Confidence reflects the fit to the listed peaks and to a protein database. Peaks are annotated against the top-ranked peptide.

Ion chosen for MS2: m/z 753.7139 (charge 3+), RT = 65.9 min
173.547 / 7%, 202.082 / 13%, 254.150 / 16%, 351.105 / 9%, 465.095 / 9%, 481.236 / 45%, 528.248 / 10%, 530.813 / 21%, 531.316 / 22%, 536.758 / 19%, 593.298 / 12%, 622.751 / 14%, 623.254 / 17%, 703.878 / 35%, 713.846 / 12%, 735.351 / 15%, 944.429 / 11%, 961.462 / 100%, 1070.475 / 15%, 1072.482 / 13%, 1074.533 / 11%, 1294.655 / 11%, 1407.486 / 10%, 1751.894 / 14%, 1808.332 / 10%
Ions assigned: 735.351: y7 | 961.462: y9 +PE | 481.236: y9 2+ | 1074.533: y10 +I | 202.082: b2 +NS | 944.429: b9 | 1072.482: b10 +Q | 536.758: b10 2+ | 593.298: b11 2+ +I | 1751.894: y16-H2O | 528.248: b10-NH3 2+
Peptide candidates:
1. NSSNSKPTQQIIPEGTATTER (confidence 90%)
PTMs: none
Theoretical neutral mass: 2258.1139 Da
Precursor mass error: +2.7 ppm
Share of listed intensity explained: 56%
Protein: Zinc finger protein MSN4 (MSN4, P33749)
Protein positions: 293-313
Taxon: Saccharomyces cerevisiae
Neutral mass: 2258.120 Da

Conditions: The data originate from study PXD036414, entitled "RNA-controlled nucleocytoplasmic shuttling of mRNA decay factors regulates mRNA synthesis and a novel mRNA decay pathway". Species: Saccharomyces cerevisiae. Conditions of this sample: treatment: anti-FLAG pull-down (bait Xrn1-FLAG); extract: SDS-PAGE in-gel tryptic digest. The proteins were cleaved with trypsin. Spectra from Q Exactive, fragmentation method HCD.